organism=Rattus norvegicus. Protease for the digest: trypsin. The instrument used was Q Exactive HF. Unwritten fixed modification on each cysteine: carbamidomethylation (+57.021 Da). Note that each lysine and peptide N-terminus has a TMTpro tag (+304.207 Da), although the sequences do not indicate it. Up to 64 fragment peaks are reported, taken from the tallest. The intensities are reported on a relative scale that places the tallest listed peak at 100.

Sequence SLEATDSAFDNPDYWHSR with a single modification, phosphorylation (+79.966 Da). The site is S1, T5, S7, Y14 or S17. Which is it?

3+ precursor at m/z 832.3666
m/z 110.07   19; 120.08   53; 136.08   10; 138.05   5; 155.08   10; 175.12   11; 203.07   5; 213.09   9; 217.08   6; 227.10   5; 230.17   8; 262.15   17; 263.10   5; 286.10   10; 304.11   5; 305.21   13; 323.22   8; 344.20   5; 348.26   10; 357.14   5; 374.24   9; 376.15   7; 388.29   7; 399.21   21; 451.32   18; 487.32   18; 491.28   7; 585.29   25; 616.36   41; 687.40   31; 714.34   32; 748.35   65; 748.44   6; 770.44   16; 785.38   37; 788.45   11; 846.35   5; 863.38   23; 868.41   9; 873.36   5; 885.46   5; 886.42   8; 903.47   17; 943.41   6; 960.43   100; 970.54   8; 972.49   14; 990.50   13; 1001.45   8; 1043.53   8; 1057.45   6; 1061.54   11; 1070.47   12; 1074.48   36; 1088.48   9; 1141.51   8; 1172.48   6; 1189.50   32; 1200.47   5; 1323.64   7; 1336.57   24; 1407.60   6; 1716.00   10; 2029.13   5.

A modification at S1 accounts for b3 at 714.34 and b4 at 785.38, whereas one at T5 does not. The signal assigned to b3 at 714.34, b4 at 785.38 and b5 at 886.42 is compatible with S1 and not with S7. y5 at 748.35, b4 at 785.38 and y7 at 960.43 can be matched with the modification on S1, but not with it on Y14. The modification is assigned to S1: S(+79.97)LEATDSAFDNPDYWHSR.

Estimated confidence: 99%
Fragment ions: 960.43 y7, 748.35 y5, 120.08 Imm-F, 616.36 b3-H3PO4, 785.38 b4, 1074.48 y8, 714.34 b3, 1189.50 y9, 687.40 b4-H3PO4, 1336.57 y10, 863.38 y6, 399.21 y3, 110.07 Imm-H, 487.32 b2-H3PO4, 903.47 b6-H3PO4, 262.15 y2, 990.50 b7-H3PO4, 305.21 tag ion, 1070.47 b7-H2O, 175.12 y1, 788.45 b5-H3PO4, 1061.54 b8-H3PO4, 136.08 Imm-Y, 286.10 internal TDS-H2O, 213.09 internal PD, 868.41 b5-H2O, 1088.48 b7, 1141.51 b8-H2O, 886.42 b5, 1001.45 b6, 1323.64 b10-H3PO4, 1407.60 y11, 217.08 internal TD, 1057.45 y8-NH3, 943.41 y7-NH3, 1172.48 y9-NH3, 304.11 internal TDS, 263.10 internal FD, 203.07 internal DS, 846.35 y6-NH3